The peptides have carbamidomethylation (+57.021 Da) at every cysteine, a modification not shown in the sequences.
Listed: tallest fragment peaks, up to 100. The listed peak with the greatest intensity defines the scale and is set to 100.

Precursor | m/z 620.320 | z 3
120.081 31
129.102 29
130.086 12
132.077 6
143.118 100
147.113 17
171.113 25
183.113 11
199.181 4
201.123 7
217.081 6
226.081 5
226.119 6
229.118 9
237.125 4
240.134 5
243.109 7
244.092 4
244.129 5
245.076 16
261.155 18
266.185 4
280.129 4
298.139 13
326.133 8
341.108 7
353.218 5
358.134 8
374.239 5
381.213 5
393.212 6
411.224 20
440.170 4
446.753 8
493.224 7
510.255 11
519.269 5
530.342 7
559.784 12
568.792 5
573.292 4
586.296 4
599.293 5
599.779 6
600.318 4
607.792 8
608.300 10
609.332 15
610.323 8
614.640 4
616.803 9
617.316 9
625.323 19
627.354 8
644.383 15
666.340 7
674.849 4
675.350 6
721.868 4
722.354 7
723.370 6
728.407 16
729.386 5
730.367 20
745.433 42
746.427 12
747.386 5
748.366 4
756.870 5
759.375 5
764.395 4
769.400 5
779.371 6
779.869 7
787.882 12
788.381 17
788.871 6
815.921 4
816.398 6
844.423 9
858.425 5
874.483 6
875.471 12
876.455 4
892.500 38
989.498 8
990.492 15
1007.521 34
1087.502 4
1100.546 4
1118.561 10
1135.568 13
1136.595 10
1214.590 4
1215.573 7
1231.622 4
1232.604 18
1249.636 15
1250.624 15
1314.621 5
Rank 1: no confident match
Neutral mass: 1857.938 Da

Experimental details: The sample was sourced from Homo sapiens. Recorded for this sample: material: L-PRF conditioned medium; extract: conditioned medium, 3 kDa ultrafiltration. The peptides result from digestion with trypsin. Spectra were recorded on LTQ Orbitrap Elite using HCD fragmentation.